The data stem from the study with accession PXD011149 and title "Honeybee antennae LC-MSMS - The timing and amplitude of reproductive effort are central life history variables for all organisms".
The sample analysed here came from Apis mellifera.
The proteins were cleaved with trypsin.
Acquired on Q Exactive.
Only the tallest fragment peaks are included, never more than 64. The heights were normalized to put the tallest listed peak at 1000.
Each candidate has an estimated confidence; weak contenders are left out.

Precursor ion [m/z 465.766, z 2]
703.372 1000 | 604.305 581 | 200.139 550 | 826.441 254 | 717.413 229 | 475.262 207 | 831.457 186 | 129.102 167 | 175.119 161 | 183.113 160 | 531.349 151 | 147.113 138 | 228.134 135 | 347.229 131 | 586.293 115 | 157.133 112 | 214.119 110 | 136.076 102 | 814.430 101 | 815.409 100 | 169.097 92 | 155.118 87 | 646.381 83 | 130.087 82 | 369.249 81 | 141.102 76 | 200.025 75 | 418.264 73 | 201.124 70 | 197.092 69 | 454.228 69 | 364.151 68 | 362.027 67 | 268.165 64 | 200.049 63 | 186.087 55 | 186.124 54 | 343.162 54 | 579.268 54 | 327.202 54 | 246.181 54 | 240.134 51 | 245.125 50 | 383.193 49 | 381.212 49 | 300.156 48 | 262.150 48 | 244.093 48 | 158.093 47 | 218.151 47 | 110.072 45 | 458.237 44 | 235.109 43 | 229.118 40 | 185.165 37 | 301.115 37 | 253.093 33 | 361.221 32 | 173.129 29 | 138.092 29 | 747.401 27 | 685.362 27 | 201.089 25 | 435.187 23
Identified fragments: 129.10 -> y(1)-H2O, 130.09 -> y(1)-NH3, 147.11 -> y(1), 186.12 -> a(2), 197.09 -> b(2)-NH3, 201.12 -> y(4)-NH3++, 214.12 -> b(2), 246.18 -> y(2), 300.16 -> internal ADL, 301.12 -> internal NAD, 347.23 -> y(3), 418.26 -> y(4), 531.35 -> y(5), 646.38 -> y(6), 685.36 -> b(7), 717.41 -> y(7), 814.43 -> y(8)-NH3, 831.46 -> y(8)
Potential peptides:
1) VNADLATVK, secure, 99%
Chemical formula: C40H71N11O14
Cleavages seen: 8 of 8
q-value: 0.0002
Taxon: Apis mellifera
Observed mass: 929.517 Da
Residues the ladder does not order: none
Probably mixed in: NLVENVSR (2+, m/z 465.75): 175.12 -> y(1), 228.13 -> b(2), 262.15 -> y(2), 327.20 -> b(3), 361.22 -> y(3), 475.26 -> y(4), 604.31 -> y(5), 703.37 -> y(6)